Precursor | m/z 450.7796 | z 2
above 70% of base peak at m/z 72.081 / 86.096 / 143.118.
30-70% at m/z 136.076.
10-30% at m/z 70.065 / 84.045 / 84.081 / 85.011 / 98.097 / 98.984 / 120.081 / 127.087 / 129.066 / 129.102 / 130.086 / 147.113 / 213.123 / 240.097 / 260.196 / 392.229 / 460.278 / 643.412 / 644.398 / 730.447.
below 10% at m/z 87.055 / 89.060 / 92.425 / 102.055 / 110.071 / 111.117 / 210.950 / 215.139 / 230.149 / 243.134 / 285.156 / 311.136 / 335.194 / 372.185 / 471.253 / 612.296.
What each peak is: y1 +K (147.11); y2 +I (260.20); y7 (643.41); y8 +S (730.45); b4 (372.19); b5 +V (471.25); y1-18 (129.10); y1-17 (130.09); a1 (143.12); a2 (230.15); int GGVA (285.16); imm V (72.08); imm K-17 (84.08); imm L/I (86.10)
Proposed sequence: [+57.0215]-LSGGVAVIK - probable, 90%
Modified residues: carbamidomethylation on the N-terminus | Chemical formula: C40H73N11O12 | Calculated mass: 899.5440 Da | Precursor mass error: +0.7 ppm | Intensity explained: 57% | Bond coverage: 6 of 8 | Order taken from the database: A6-V7

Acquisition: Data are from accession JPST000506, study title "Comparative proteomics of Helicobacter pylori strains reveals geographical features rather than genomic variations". Recorded for this sample: organism: Helicobacter pylori. enzyme=trypsin.